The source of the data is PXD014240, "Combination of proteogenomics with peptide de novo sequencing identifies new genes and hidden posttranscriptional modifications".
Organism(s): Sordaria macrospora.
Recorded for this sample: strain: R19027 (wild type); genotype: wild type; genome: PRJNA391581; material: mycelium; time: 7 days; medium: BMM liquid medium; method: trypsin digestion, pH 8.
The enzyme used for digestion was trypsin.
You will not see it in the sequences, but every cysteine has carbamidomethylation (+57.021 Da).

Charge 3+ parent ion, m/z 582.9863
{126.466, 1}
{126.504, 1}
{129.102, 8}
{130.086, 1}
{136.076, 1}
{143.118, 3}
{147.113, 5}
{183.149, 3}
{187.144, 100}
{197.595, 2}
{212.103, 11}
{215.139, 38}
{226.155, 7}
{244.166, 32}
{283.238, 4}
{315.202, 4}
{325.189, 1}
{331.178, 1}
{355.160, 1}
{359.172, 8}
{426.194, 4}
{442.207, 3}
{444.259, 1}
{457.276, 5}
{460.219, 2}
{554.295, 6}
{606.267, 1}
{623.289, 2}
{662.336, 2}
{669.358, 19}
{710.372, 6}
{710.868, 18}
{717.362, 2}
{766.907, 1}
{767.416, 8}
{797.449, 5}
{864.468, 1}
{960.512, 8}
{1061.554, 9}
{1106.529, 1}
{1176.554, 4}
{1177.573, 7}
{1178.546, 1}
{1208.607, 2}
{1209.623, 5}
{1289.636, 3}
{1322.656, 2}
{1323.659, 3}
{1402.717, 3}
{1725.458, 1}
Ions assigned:
- 147.113: y1 +K
- 244.166: y2 +P
- 315.202: y3 +A
- 457.276: y5 +AA
- 669.358: y7 +PD
- 797.449: y8 +K
- 960.512: y9 +Y
- 1061.554: y10 +T
- 710.372: y13(2+) +PNF
- 766.907: y14(2+) +L
- 215.139: b2 +TI
- 129.102: y1-H2O
- 130.086: y1-NH3
- 226.155: y2-H2O
- 554.295: y6-H2O
- 187.144: a2
- 212.103: PN internal
- 325.189: LPN internal
- 355.160: PDAA internal
- 359.172: PNF internal
- 460.219: PNFT internal
- 136.076: Y immonium
Suggested sequence: TILPNFTYKPDAAAPK
Confidence: very high, 99%
Mods: none
Molecular formula: C82H127N19O23
Precursor error: +1.1 ppm
Intensity explained: 76%
Protein's organism: Sordaria macrospora
Precursor neutral mass: 1745.937 Da
Order not shown by the fragments: T1-I2, P4-F6, P10-D11